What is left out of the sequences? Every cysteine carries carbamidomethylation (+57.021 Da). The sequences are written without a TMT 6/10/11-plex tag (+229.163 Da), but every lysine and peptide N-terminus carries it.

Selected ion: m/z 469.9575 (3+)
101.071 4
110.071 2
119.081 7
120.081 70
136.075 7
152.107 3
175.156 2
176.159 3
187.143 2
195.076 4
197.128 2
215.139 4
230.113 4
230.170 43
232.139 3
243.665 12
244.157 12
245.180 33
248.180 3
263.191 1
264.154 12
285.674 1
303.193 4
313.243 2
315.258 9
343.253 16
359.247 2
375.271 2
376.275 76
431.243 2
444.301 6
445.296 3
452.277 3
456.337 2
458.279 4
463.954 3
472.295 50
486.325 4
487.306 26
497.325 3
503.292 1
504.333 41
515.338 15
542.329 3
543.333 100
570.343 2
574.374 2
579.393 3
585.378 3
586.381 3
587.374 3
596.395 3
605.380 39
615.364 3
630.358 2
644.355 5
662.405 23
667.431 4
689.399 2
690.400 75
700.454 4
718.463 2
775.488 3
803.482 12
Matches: {"LEAFLTQK": 0.99}
PTMs: only the fixed ones
Chemical formula: C60[13C]8H112N12[15N]2O17
Calculated mass: 1406.8539 Da
Precursor error: -2.3 ppm
Matched intensity: 81%
Cleavages seen: 7 of 7
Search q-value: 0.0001
Order taken from the database: none
Peaks accounted for:
543.33 → b3+
376.28 → y1+
690.40 → b4+
120.08 → imm F
472.30 → b2+
230.17 → intact tag
504.33 → y2+
605.38 → y3+
487.31 → y2-NH3+
662.41 → a4+
343.25 → b1+
515.34 → a3+
803.48 → b5+
244.16 → y2-NH3++
315.26 → a1+
444.30 → a2+
230.11 → internal-TQ
486.33 → y2-H2O+
700.45 → y4-H2O+
303.19 → y3++
101.07 → imm Q
215.14 → internal-LT
587.37 → y3-H2O+
463.95 → p-H2O+++
775.49 → a5+
197.13 → internal-LT-H2O
718.46 → y4+
187.14 → internal-LT-CO
359.25 → y1-NH3+

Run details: organism=Mus musculus. Recorded for this sample: material: CD4+ T cell blasts; extract: streptavidin affinity purification; mixed: p110δ-AviTag vs control pull-down, unstimulated vs TCR-stimulated. enzyme=trypsin. Spectra were recorded on Q Exactive Plus using HCD fragmentation.